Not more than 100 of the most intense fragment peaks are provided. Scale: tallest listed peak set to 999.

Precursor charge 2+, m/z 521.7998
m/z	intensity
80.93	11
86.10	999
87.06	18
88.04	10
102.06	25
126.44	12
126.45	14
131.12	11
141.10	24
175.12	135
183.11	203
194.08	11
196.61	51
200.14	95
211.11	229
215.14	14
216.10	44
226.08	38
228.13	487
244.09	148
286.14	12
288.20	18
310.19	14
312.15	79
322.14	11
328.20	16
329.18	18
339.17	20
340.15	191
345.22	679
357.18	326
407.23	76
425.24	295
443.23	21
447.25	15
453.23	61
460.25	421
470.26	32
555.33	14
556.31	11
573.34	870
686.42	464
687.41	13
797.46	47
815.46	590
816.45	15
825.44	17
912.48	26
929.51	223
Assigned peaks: 86.10 -> imm. L/I, 87.06 -> imm. N, 88.04 -> imm. D, 102.06 -> imm. E, 175.12 -> y1, 200.14 -> a2, 211.11 -> b2-NH3, 216.10 -> int(NE-CO), 226.08 -> int(NE-H2O), 228.13 -> b2, 244.09 -> int(NE), 286.14 -> int(LDG), 288.20 -> y2, 328.20 -> y3-NH3, 329.18 -> a3, 339.17 -> b3-H2O, 340.15 -> b3-NH3, 345.22 -> y3, 357.18 -> b3, 443.23 -> y4-NH3, 453.23 -> b4-NH3, 460.25 -> y4, 470.26 -> b4, 556.31 -> y5-NH3, 573.34 -> y5, 686.42 -> y6, 797.46 -> y7-H2O, 815.46 -> y7, 912.48 -> y8-NH3, 929.51 -> y8
First choice: LNELLDGIR
Est. probability: 0.99
PTMs: none; Mass error: +3.1 ppm; Protein match: Transcriptional repressor Tup1 N-terminal domain-containing protein (SMACR_07111, A0A8S8ZQ94); Position in protein: 20-28; Protein's organism: Sordaria macrospora; Observed mass: 1041.585 Da; Order taken from the database: none

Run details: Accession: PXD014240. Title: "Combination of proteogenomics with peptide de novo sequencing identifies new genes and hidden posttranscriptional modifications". Organism(s): Sordaria macrospora. Experimental condition: strain: R19027 (wild type); genotype: wild type; genome: PRJNA391581; material: mycelium; time: 7 days; medium: BMM liquid medium; method: trypsin digestion, pH 8. The peptides come from proteins digested with trypsin.